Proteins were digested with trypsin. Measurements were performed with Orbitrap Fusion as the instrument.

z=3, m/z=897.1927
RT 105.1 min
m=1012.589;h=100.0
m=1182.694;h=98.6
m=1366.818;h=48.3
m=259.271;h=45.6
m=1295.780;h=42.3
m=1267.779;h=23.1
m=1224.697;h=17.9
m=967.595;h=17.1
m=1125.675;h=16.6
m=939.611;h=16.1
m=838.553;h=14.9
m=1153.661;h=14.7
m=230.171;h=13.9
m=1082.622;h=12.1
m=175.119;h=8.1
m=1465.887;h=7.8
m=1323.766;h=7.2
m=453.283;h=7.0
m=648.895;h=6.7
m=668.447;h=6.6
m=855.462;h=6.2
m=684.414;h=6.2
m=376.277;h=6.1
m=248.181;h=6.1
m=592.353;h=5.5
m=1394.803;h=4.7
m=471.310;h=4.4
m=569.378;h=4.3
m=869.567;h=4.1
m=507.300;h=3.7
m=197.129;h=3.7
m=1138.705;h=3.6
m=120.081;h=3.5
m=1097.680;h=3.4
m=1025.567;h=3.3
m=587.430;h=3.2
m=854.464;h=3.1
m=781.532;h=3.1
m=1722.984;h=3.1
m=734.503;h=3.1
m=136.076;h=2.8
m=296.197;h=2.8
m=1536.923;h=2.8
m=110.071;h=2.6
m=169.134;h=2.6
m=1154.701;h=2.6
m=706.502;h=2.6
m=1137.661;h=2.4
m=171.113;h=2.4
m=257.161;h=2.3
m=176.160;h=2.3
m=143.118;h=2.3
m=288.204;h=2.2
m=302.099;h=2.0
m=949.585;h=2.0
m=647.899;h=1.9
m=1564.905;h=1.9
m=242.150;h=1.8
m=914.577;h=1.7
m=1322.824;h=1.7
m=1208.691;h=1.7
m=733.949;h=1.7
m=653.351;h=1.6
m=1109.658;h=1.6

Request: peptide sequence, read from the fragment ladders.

With a charge of 3+, the precursor at m/z 897.1927 amounts to 2688.556 Da as a neutral molecule.

y ions in order from the C-terminus, measured from water plus a proton (19.018):
y1 175.119: +156.101 = R
y(n) 569.378: +394.259 = a stretch of undetermined residues
y(n) 668.447: +99.069 = V
y(n) 781.532: +113.085 = L/I
y(n) 838.553: +57.021 = G
y(n) 967.595: +129.042 = E
y(n) 1082.622: +115.027 = D
y(n) 1153.661: +71.039 = A
y(n) 1224.697: +71.036 = A
y(n) 1323.766: +99.069 = V
y(n) 1394.803: +71.037 = A
y(n) 1564.905: +170.102 = a gap that could be A + V, or G + L/I
Delta (MH+ - last y): 1124.66 = a stretch of undetermined residues

From a start of one proton (1.007), the b ions read from the N-terminal end:
b1 587.430: +586.423 = K(+229.16) with the terminal +229.16
b2 734.503: +147.073 = F
b4 1012.589: +278.086 = a gap that could be D + Y, or M + M(+15.99)
b5 1125.675: +113.086 = L/I
b6 1182.694: +57.019 = G
b7 1295.780: +113.086 = L/I
b8 1366.818: +71.038 = A
b9 1465.887: +99.069 = V
b10 1536.923: +71.036 = A
b(n) 1722.984: +186.061 = a gap that could be W, or A + D, or E + G

Together the steps give [+229.1629]-K[+229.1629]F(278.086 Da)LGLAVAADEGLV(394.259 Da)R, with each open stretch written as its mass. Any L could be I.

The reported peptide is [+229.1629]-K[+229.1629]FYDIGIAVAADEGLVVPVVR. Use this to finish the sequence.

YD weighs 278.090, for the gap of 278.086.
VPVV weighs 394.258, for the gap of 394.259.
Whole peptide: calculated 2688.562 Da, measured 2688.556.

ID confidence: 0.99
Labelled peaks: y1 = 175.119, y5 = 569.378, y6 = 668.447, y7 = 781.532, y8 = 838.553, y9 = 967.595, y10 = 1082.622, y11 = 1153.661, y12 = 1224.697, y13 = 1323.766, y14 = 1394.803, y16 = 1564.905, b1 = 587.430, b2 = 734.503, b4 = 1012.589, b5 = 1125.675, b6 = 1182.694, b7 = 1295.780, b8 = 1366.818, b9 = 1465.887, b10 = 1536.923, b12 = 1722.984, b19++ = 1208.691, y2-NH3 = 257.161, y4-NH3 = 453.283, y9-H2O = 949.585, a2 = 706.502, a3 = 869.567, a5 = 1097.680, a6 = 1154.701, a7 = 1267.779, int(IG-CO) = 143.118, int(VP-CO) = 169.134, int(IG) = 171.113, int(VP) = 197.129, int(GIA) = 242.150, int(VVP) = 296.197, int(DEG) = 302.099, Imm-F = 120.081, Imm-Y = 136.076, cleaved tag = 230.171